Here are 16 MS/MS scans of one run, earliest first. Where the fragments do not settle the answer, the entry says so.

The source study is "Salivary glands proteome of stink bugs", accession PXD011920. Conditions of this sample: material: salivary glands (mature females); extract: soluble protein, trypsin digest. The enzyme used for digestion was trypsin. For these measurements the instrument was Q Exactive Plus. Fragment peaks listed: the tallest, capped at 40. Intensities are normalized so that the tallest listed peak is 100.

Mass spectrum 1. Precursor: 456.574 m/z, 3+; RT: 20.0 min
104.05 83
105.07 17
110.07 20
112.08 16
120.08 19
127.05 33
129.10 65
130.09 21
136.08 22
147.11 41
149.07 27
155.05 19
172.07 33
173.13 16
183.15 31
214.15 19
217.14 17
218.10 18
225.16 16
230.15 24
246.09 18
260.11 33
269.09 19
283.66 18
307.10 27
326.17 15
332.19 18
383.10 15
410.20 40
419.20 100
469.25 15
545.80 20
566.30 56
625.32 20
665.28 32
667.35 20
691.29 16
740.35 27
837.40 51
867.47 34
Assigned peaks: 104.05 is imm M; 110.07 is imm H; 129.10 is y1-H2O; 130.09 is y1-NH3; 147.11 is y1; 260.11 is b2; 283.66 is y5²⁺; 332.19 is y3; 469.25 is y4; 545.80 is y10-H2O²⁺; 566.30 is y5; 667.35 is y6; 867.47 is y8
Top candidate: MQQISLTPHGQK
Match probability: 99%
Next best: n/a

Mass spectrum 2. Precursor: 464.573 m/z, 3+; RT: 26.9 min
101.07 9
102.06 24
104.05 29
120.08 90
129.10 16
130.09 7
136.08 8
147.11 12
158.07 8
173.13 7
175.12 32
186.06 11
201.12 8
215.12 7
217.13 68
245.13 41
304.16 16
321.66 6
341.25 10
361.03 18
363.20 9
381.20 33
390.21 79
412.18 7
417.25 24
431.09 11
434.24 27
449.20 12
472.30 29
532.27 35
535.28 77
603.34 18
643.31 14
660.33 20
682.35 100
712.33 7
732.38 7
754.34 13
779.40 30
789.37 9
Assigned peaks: 101.07 is imm Q; 102.06 is imm E; 104.05 is imm M; 175.12 is y1; 304.16 is y2; 321.66 is y5-H2O²⁺; 341.25 is b3; 417.25 is y3; 472.30 is b4; 532.27 is y4; 603.34 is b5; 643.31 is y5-NH3; 660.33 is y5; 732.38 is b6; 789.37 is y6
Top candidate: KLVMMEQDLER
Match probability: 99%
Next best: n/a

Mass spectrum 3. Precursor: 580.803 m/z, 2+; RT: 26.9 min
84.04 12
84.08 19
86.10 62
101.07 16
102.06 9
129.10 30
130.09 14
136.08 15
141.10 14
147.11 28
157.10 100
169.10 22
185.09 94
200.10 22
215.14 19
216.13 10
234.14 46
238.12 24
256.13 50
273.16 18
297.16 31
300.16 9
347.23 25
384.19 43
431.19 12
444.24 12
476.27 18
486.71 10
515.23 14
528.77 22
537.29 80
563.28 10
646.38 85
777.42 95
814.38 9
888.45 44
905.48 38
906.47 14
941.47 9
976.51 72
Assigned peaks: 84.04 is imm E-H2O; 84.08 is imm K-NH3; 86.10 is imm L/I; 101.07 is imm Q; 102.06 is imm E; 129.10 is y1-H2O; 130.09 is y1-NH3; 141.10 is internal PA-CO; 147.11 is y1; 157.10 is a2; 169.10 is internal PA; 185.09 is b2; 200.10 is internal AQ; 216.13 is y2-H2O; 234.14 is y2; 238.12 is b3-H2O; 256.13 is b3; 297.16 is internal PAQ; 300.16 is internal GIE; 347.23 is y3; 384.19 is b4; 431.19 is internal MGIE; 444.24 is y8-H2O²⁺; 476.27 is y4; 515.23 is b5; 528.77 is y10-NH3²⁺; 537.29 is y10²⁺; 646.38 is y6; 777.42 is y7; 814.38 is b8; 888.45 is y8-NH3; 905.48 is y8; 976.51 is y9
Top candidate: SPAQMGIELSK
Match probability: 99%
Next best: n/a

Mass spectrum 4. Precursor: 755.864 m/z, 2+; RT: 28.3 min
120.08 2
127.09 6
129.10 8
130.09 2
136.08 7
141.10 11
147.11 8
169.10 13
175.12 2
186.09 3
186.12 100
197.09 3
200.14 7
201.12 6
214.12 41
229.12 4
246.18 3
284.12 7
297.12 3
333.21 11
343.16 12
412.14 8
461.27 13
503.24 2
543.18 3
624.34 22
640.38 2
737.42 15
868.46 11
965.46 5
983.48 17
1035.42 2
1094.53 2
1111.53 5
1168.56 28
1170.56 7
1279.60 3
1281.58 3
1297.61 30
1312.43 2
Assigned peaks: 129.10 is y1-H2O; 130.09 is y1-NH3; 136.08 is imm Y; 147.11 is y1; 186.09 is internal GQ; 186.12 is a2; 197.09 is b2-NH3; 201.12 is internal VE-CO; 214.12 is b2; 229.12 is internal VE; 246.18 is y2; 333.21 is y3; 343.16 is b3; 461.27 is y4; 624.34 is y5; 737.42 is y6; 868.46 is y7; 983.48 is y8; 1094.53 is y9-NH3; 1168.56 is y10; 1279.60 is y11-H2O; 1297.61 is y11
Top candidate: NVEGQDMLYQSVK
Match probability: 99%
Next best: n/a

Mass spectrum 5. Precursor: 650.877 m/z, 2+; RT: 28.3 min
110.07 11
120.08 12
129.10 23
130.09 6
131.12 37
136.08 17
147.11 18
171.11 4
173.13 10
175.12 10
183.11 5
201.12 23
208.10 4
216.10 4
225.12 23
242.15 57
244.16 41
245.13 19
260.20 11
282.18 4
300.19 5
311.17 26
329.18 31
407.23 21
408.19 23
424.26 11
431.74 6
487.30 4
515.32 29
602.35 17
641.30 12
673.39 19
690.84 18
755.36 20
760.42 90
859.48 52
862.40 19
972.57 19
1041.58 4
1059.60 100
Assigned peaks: 129.10 is y1-H2O; 130.09 is y1-NH3; 147.11 is y1; 173.13 is internal SL-CO; 183.11 is internal SL-H2O; 201.12 is internal SL; 216.10 is internal QS; 225.12 is b2-NH3; 242.15 is b2; 260.20 is y2; 282.18 is internal SLV-H2O; 300.19 is internal SLV; 311.17 is b3-H2O; 329.18 is b3; 424.26 is b4-H2O; 515.32 is y5; 602.35 is y6; 673.39 is y7; 760.42 is y8; 859.48 is y9; 972.57 is y10; 1059.60 is y11
Top candidate: LQSLVSASPSAIK
Match probability: 99%
Next best: n/a

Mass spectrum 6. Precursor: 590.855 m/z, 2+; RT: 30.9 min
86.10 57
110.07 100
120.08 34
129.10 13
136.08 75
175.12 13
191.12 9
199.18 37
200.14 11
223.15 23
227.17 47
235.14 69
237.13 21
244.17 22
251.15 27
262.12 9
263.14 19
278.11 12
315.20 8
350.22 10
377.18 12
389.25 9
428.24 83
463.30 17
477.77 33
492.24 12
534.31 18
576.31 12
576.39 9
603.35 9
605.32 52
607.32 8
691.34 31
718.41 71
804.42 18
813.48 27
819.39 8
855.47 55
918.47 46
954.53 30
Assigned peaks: 86.10 is imm L/I; 110.07 is imm H; 175.12 is y1; 199.18 is a2; 223.15 is internal HL-CO; 227.17 is b2; 237.13 is internal VH; 251.15 is internal HL; 350.22 is internal LVH; 428.24 is y7²⁺; 463.30 is b4; 477.77 is y8²⁺; 492.24 is y4; 534.31 is y9²⁺; 605.32 is y5; 718.41 is y6; 855.47 is y7; 954.53 is y8
Top candidate: ILVHLLETSR
Match probability: 99%
Next best: n/a
Apparently also in the isolation window: VYNIDFNAPK (2+, m/z 590.80): 244.17 is y2; 263.14 is b2; 315.20 is y3; 377.18 is b3; 576.31 is y5; 691.34 is y6; 804.42 is y7; 918.47 is y8

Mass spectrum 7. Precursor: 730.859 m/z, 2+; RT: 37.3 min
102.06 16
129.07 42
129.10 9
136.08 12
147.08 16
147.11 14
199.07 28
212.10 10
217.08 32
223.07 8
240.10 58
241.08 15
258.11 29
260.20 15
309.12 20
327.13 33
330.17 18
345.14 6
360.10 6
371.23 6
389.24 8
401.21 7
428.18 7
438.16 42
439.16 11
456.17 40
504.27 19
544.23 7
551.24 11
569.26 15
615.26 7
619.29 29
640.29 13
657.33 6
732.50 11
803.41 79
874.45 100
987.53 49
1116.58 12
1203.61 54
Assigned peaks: 102.06 is a1; 129.10 is y1-H2O; 147.11 is y1; 199.07 is internal SE-H2O; 217.08 is internal SE; 240.10 is b2-H2O; 241.08 is b2-NH3; 258.11 is b2; 260.20 is y2; 327.13 is b3-H2O; 330.17 is internal SEL; 345.14 is b3; 360.10 is internal DDE; 371.23 is y3-H2O; 389.24 is y3; 401.21 is internal SELA; 456.17 is b4-H2O; 504.27 is y4; 569.26 is b5-H2O; 619.29 is y5; 640.29 is b6-H2O; 657.33 is y12-H2O²⁺; 803.41 is y7; 874.45 is y8; 987.53 is y9; 1116.58 is y10; 1203.61 is y11
Top candidate: EQSELAALDDELK
Match probability: 99%
Next best: n/a

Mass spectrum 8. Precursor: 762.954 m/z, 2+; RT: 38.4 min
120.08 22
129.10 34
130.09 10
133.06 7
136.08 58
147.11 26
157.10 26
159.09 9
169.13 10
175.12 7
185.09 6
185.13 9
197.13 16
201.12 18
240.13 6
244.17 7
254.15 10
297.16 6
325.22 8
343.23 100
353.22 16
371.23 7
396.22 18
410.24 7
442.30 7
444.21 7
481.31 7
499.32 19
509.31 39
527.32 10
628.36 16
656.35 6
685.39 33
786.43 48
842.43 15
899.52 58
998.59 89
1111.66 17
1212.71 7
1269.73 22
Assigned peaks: 129.10 is a2; 130.09 is y1-NH3; 147.11 is y1; 157.10 is b2; 169.13 is internal VP-CO; 197.13 is internal VP; 254.15 is internal GVP; 371.23 is internal VGTI; 396.22 is b5-H2O; 499.32 is a6; 509.31 is b6-H2O; 527.32 is b6; 628.36 is y6; 685.39 is y7; 786.43 is y8; 899.52 is y9; 998.59 is y10; 1111.66 is y11; 1212.71 is y12; 1269.73 is y13
Top candidate: GVVGTIVITGDGVPIK
Match probability: 99%
Next best: n/a

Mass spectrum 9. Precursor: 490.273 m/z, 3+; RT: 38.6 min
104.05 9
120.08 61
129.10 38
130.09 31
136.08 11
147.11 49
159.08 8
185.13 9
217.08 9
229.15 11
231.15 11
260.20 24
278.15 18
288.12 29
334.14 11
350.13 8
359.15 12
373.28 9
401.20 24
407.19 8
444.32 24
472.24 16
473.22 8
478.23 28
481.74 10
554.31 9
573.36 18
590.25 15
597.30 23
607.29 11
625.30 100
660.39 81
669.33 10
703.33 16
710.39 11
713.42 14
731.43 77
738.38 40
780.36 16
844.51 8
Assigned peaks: 120.08 is imm F; 129.10 is y1-H2O; 130.09 is y1-NH3; 136.08 is imm Y; 147.11 is y1; 159.08 is internal AS; 185.13 is internal LA; 217.08 is internal SE; 260.20 is y2; 288.12 is internal ASE; 334.14 is internal DAF; 350.13 is internal YDA; 359.15 is internal ASEA; 373.28 is y3; 401.20 is internal LASE; 407.19 is b3; 444.32 is y4; 478.23 is b4; 573.36 is y5; 597.30 is a5; 607.29 is b5-H2O; 625.30 is b5; 660.39 is y6; 710.39 is a6; 713.42 is y7-H2O; 731.43 is y7; 738.38 is b6; 844.51 is y8
Top candidate: KYDAFLASEALIK
Match probability: 99%
Next best: n/a

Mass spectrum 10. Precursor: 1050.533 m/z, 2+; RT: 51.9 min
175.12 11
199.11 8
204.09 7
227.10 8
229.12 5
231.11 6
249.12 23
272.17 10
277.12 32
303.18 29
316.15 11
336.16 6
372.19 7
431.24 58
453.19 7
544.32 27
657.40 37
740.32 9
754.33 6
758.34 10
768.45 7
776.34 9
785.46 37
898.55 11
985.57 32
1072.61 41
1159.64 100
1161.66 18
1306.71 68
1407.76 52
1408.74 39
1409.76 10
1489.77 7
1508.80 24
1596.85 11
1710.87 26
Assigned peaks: 175.12 is y1; 229.12 is internal ID; 249.12 is a2; 277.12 is b2; 303.18 is y2; 316.15 is internal IDS; 336.16 is internal TFS; 372.19 is b3-H2O; 431.24 is y3; 544.32 is y4; 657.40 is y5; 776.34 is b7-H2O; 785.46 is y6; 898.55 is y7; 985.57 is y8; 1072.61 is y9; 1159.64 is y10; 1306.71 is y11; 1407.76 is y12; 1508.80 is y13; 1710.87 is y15
Top candidate: EFIDSTTFSSSLQLLQQR
Match probability: 99%
Next best: n/a

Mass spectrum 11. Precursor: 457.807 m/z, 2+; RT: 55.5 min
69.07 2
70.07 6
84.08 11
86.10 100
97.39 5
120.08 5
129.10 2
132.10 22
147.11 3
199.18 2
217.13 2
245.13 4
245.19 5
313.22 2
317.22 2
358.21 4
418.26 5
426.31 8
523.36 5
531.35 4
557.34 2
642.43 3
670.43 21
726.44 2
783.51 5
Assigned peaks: 70.07 is imm P; 84.08 is imm K-NH3; 86.10 is imm L/I; 120.08 is imm F; 132.10 is y1; 217.13 is internal PF-CO; 245.13 is internal PF; 245.19 is y2; 313.22 is b3; 358.21 is internal LPF; 426.31 is b4; 523.36 is b5; 642.43 is a6; 670.43 is b6; 783.51 is b7
Top candidate: KAILPFIL
Match probability: 50%
Next best: KAIIPFLL 50%
I/L variants: identical fragment masses.

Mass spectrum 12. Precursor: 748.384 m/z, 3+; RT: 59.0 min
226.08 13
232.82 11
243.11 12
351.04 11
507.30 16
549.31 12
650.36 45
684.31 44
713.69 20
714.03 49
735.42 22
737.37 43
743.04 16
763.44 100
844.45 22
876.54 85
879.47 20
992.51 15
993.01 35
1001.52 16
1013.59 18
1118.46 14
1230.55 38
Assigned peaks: 226.08 is b2-NH3; 243.11 is b2; 507.30 is y8²⁺; 549.31 is y4; 650.36 is y5; 684.31 is b11²⁺; 763.44 is y6; 876.54 is y7; 879.47 is y14²⁺; 992.51 is y16-NH3²⁺; 993.01 is y16-NH3²⁺ M+1; 1013.59 is y8; 1230.55 is b10
Top candidate: NQQDAHEFFLHLLTFVQR
Match probability: 90%
Next best: n/a

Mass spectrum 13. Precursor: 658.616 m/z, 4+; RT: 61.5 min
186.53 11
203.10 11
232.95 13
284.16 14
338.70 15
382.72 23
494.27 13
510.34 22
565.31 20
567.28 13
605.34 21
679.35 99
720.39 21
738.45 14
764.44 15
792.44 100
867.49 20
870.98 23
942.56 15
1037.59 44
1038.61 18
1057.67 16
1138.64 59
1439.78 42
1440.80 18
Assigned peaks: 203.10 is internal TT; 494.27 is b5; 510.34 is y4; 565.31 is b6; 679.35 is b7; 720.39 is y13²⁺; 738.45 is y6; 764.44 is a8; 792.44 is b8; 867.49 is y7; 870.98 is y16²⁺; 1037.59 is y9; 1138.64 is y10; 1439.78 is y13
Top candidate: AATHLANIVTTVSDVTGLEVEHLLK
Match probability: 90%
Next best: n/a

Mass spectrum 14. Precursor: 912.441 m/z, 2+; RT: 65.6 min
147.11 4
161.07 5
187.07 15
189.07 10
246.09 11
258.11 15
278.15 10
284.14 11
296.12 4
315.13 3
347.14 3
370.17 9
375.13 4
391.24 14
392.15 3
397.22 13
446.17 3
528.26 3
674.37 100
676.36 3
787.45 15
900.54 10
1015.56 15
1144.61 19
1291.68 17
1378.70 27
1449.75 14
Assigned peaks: 147.11 is y1; 161.07 is a2; 187.07 is internal GE; 189.07 is b2; 246.09 is b3; 258.11 is internal GEA; 278.15 is y2; 284.14 is internal PW; 347.14 is a4; 375.13 is b4; 391.24 is y3; 392.15 is internal FED; 397.22 is internal LPW; 446.17 is b5; 528.26 is internal PWLM; 674.37 is y5; 787.45 is y6; 900.54 is y7; 1015.56 is y8; 1144.61 is y9; 1291.68 is y10; 1378.70 is y11; 1449.75 is y12
Top candidate: GMGEASFEDLLPWLMK
Match probability: 99%
Next best: n/a

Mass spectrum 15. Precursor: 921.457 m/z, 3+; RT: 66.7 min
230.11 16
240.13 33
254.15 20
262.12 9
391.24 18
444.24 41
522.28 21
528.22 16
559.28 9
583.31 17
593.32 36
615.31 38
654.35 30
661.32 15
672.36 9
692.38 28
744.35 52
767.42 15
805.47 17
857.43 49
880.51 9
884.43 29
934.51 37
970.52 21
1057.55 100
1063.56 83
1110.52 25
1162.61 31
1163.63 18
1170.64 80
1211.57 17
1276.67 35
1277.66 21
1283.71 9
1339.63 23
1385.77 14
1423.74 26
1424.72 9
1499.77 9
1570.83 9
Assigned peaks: 230.11 is internal TQ; 240.13 is b3-H2O; 262.12 is internal FN; 391.24 is y3; 522.28 is y4; 528.22 is internal FQHD; 593.32 is y5; 615.31 is b6-NH3; 661.32 is b12-H2O²⁺; 692.38 is y6; 805.47 is y7; 884.43 is b8; 934.51 is y8; 1063.56 is y9; 1110.52 is b10; 1162.61 is y10; 1211.57 is b11; 1276.67 is y11; 1339.63 is b12; 1423.74 is y12
Top candidate: GTVVFQHDPETQFNVEELVAMMLK
Match probability: 99%
Next best: n/a
Apparently also in the isolation window: ASIADTLISLIEGNPEAK (2+, m/z 921.50): 444.24 is y4; 559.28 is b6; 672.36 is b7; 744.35 is y7; 857.43 is y8; 970.52 is y9; 1057.55 is y10; 1170.64 is y11; 1283.71 is y12; 1570.83 is y15

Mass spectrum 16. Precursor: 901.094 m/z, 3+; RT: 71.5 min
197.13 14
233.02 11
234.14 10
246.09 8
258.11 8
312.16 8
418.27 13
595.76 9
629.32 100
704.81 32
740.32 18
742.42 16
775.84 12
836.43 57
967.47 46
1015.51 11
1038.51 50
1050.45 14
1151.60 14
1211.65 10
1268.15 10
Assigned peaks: 234.14 is y2; 246.09 is b2; 258.11 is internal GEA; 418.27 is y4; 836.43 is y8; 967.47 is y9; 1038.51 is y10; 1050.45 is b9; 1151.60 is y11
Top candidate: MNLYQDDAVTGEAAAIAMGMVMLASK
Match probability: 90%
Next best: n/a